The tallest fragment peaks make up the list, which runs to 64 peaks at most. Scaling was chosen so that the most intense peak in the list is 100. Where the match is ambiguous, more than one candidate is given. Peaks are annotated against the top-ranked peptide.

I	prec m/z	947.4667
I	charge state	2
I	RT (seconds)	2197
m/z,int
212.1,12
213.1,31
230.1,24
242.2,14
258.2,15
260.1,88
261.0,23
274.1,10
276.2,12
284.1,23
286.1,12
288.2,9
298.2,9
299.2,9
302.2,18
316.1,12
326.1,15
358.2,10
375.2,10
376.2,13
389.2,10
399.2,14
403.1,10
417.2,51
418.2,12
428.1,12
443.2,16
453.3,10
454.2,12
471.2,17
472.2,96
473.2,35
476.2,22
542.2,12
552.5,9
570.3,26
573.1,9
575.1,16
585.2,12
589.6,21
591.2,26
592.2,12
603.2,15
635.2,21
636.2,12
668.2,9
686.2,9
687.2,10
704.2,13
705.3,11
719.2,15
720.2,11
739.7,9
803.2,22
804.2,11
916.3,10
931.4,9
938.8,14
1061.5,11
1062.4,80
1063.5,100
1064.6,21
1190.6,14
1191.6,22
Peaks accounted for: {"y2": 260.1, "y3": 375.2, "y4": 472.2, "y5": 635.2, "y10": 1062.4, "y11": 1190.6, "b3": 302.2, "b4": 417.2, "b5": 603.2, "b6": 704.2, "y2-18": 242.2, "y4-18": 454.2, "b3-18": 284.1, "b4-18": 399.2, "b5-18": 585.2, "b6-18": 686.2, "a3": 274.1, "a4": 389.2, "a5": 575.1, "b4 iso1": 418.2, "y4 iso1": 473.2}
Putative peptide: TSIDWTKPSGGEYPDIK (confidence 99%)
Formula: C85H128N20O29; Calculated monoisotopic mass: 1892.9156 Da; Mass error: +1.7 ppm; Share of listed intensity explained: 45%; Cleavages seen: 9 of 16; Species: Bacillus subtilis

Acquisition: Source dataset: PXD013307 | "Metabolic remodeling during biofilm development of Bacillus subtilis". The sample material stems from Bacillus subtilis subsp. subtilis NCIB 3610 = ATCC 6051 = DSM 10. Conditions of this sample: strain: NCIB 3610; material: pellicle biofilm cells; time: 28 h. Digestion enzyme: trypsin. Acquired with HCD fragmentation. Low-resolution MS/MS; allow 0.5 m/z on fragment masses.